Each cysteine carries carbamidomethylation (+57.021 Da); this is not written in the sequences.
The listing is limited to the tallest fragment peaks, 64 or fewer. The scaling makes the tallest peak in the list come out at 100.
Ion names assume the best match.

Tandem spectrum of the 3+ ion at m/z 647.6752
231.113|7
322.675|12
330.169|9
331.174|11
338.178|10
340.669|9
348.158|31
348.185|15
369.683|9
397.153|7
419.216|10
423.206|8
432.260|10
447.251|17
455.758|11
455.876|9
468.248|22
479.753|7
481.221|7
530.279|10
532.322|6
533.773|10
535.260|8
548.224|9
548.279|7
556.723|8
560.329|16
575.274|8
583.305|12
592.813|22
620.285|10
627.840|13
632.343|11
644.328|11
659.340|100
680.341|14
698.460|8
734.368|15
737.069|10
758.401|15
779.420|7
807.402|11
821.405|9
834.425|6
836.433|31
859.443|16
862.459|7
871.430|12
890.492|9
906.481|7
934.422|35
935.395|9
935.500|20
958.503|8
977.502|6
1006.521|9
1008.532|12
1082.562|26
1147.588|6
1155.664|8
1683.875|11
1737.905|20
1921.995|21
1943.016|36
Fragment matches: 330.169 = y6++, 340.669 = b6++, 447.251 = y4, 468.248 = b9++, 583.305 = b11-H2O++, 659.340 = y6, 680.341 = b6, 758.401 = y7, 779.420 = b7, 836.433 = b8, 859.443 = y8, 935.500 = b9, 1006.521 = y9, 1082.562 = b10, 1683.875 = y16, 1737.905 = b16
Best candidate: KEGHEVVGVFTVPDKDGK - very high
Formula: C86H137N23O28
Backbone bonds with an ion: 10 of 17
Residues whose order the peaks leave open: K1-E2, G3-V6, P13-D14, K15-D16, G17-K18

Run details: Organism: Homo sapiens. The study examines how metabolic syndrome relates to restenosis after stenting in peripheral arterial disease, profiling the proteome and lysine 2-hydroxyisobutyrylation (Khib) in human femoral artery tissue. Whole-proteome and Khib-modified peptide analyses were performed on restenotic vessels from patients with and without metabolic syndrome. Protease for the digest: trypsin. Spectrometer: timsTOF Pro. Peaks come from MaxQuant's processed lists, in which most multiply charged fragments are given as 1+.